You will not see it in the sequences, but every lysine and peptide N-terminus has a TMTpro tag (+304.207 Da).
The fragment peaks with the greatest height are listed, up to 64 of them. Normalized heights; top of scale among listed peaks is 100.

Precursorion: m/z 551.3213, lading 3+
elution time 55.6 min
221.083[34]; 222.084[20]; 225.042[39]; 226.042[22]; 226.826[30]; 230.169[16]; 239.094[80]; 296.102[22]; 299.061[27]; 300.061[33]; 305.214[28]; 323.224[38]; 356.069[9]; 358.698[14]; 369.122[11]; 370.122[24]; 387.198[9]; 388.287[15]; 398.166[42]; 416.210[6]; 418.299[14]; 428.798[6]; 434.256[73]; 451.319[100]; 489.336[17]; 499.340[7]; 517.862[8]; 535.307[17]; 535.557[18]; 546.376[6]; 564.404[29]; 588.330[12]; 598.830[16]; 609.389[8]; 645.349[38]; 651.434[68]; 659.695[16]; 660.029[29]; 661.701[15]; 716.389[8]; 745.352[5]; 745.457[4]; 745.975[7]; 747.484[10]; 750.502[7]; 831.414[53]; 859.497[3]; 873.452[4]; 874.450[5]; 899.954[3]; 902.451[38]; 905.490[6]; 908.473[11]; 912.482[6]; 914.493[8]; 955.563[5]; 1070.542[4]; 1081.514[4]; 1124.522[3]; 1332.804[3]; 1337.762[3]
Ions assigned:
- y1 +K, 451.319
- y2 +L, 564.404
- y3 +S, 651.434
- y4 +V, 750.502
- b1 +E, 434.256
- b3 +PG, 588.330
- b4 +G, 645.349
- b5 +A, 716.389
- b6 +D, 831.414
- b7 +A, 902.451
- b9-H2O, 1070.542
- int. PGGAD, 398.166
- cleaved tag, 305.214
Putative IDs:
1. EPGGADAVSLK (firm)
Modified residues: only the fixed ones
Chemical formula: C60[13C]14H124N14[15N]4O23
Intensity explained: 41%
Cleavages seen: 9 of 10
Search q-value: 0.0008
Protein: Putative membrane protein with protease subunit (Bd2675, Q6MJU3)
Protein positions: 254-264
Precursor neutral mass: 1650.942 Da
Stretches of unproven order: P2-G3

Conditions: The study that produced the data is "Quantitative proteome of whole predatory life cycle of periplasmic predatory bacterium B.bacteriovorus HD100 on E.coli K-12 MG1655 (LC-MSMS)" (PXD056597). The sample was sourced from Bdellovibrio bacteriovorus HD100. Conditions of this sample: strain: HD100 and K-12 MG1655; material: cell pellet; genotype: wild type; medium: Ca/HEPES buffer. enzyme=trypsin. Instrument = Orbitrap Fusion Lumos.